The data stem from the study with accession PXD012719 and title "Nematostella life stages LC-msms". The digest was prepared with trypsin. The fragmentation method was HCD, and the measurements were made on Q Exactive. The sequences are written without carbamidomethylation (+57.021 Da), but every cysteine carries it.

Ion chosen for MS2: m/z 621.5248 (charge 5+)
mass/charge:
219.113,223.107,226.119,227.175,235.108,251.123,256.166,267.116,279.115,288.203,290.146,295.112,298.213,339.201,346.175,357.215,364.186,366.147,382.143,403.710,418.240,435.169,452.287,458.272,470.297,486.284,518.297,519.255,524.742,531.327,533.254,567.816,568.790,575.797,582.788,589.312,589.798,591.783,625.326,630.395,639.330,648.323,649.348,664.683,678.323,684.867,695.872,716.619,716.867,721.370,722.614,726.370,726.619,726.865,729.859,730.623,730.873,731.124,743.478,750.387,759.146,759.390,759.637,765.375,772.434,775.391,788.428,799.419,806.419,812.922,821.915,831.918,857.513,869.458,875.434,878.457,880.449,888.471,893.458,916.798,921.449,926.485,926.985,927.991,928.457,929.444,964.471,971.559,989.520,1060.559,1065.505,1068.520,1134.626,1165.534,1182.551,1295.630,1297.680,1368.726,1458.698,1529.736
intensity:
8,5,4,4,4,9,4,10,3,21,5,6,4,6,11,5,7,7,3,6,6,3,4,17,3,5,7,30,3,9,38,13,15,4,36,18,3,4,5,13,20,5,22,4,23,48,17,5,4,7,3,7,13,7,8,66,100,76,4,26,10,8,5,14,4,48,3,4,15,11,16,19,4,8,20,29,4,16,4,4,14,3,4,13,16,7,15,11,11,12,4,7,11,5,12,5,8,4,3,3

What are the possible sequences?
AIGNAGLRACQHVILAYLNFDKCTELR
Probability correct: 99%
Alternatives: none in contention

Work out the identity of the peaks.
y14 2+: 878.457
y5: 678.323
y2: 288.203
y10-H2O 2+: 639.330
y13 2+: 821.915
y6: 806.419
y7: 921.449
y12 2+: 765.375
y15 2+: 927.991
y17 2+: 1060.559
y9: 1182.551
y13-H2O 2+: 812.922
y14-H2O 2+: 869.458
y11 2+: 729.859
y4: 518.297
y8: 1068.520
y6 2+: 403.710
y10: 1295.630
y9-NH3: 1165.534
y10 2+: 648.323
y9 2+: 591.783
y23 3+: 916.798
internal ILA: 298.213
y16 3+: 664.683
y12: 1529.736
y11: 1458.698